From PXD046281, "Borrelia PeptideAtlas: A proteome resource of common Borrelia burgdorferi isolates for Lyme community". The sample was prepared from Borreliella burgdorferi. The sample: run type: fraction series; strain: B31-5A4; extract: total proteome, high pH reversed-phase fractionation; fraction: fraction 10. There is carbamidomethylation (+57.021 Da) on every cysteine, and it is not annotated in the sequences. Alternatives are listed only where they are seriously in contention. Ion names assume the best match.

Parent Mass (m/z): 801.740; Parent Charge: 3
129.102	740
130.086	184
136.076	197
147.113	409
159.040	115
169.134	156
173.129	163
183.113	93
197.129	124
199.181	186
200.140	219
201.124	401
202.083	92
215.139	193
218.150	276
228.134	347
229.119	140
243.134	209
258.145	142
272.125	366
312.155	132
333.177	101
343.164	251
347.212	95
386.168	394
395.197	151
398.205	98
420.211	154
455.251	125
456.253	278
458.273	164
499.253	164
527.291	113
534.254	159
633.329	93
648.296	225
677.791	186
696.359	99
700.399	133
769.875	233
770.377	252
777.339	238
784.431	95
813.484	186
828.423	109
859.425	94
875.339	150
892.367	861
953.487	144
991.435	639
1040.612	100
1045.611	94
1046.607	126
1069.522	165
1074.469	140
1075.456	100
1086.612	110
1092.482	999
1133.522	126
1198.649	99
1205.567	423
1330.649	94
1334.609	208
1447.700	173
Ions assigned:
* 147.11 = y1 +K
* 218.15 = y2 +A
* 333.18 = y3 +D
* 420.21 = y4 +S
* 534.25 = y5 +N
* 648.30 = y6 +N
* 777.34 = y7 +E
* 892.37 = y8 +D
* 991.44 = y9 +V
* 1092.48 = y10 +T
* 1205.57 = y11 +I
* 1334.61 = y12 +E
* 1447.70 = y13 +L
* 129.10 = y1-H2O
* 130.09 = y1-NH3
* 200.14 = y2-H2O
* 201.12 = y2-NH3
* 875.34 = y8-NH3
* 1074.47 = y10-H2O
* 1075.46 = y10-NH3
* 243.13 = a2
* 197.13 = int. IT-H2O
* 202.08 = int. NS
* 215.14 = int. IT
* 229.12 = int. LN[Deamidated]
* 458.27 = int. KNSK
Call: [Acetyl]-DLN[Deamidated]IKNSKLEITVDENNSDAK [fairly confident]
Modified residues: acetylation on the N-terminus and deamidation on N3; Precursor neutral mass: 2402.198 Da